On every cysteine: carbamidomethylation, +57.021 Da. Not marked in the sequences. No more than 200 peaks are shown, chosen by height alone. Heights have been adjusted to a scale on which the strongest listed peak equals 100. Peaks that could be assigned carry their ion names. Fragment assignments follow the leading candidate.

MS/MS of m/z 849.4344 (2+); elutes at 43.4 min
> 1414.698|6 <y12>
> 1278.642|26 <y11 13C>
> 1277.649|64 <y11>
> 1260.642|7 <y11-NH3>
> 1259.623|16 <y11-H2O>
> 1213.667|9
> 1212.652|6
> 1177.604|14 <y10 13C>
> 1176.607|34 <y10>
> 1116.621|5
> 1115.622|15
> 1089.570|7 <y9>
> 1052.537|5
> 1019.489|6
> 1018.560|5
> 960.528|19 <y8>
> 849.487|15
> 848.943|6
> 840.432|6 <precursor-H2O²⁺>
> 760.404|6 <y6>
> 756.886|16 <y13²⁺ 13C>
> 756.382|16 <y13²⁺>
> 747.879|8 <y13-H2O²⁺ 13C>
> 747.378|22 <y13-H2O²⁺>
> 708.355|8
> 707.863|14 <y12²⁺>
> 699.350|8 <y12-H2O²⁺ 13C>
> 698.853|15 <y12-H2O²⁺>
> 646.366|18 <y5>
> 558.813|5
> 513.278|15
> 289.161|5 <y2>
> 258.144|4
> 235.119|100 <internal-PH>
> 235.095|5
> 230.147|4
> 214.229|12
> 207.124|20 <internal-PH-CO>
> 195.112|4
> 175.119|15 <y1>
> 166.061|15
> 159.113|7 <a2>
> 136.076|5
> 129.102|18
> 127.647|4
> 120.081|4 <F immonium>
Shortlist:
  SVPHTSETVNPIFNR (confidence 99%)
Modifications: none
Chemical formula: C74H116N22O24
Precursor mass error: +0.6 ppm
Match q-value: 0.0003
Neutral mass: 1696.854 Da

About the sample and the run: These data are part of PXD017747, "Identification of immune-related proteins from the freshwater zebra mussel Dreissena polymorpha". The sample derives from Dreissena polymorpha. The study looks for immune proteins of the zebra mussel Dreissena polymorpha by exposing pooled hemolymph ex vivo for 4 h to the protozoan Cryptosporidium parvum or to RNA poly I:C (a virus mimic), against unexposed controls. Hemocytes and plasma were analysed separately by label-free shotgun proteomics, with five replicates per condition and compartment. The digest was prepared with trypsin. The instrument was Q Exactive HF.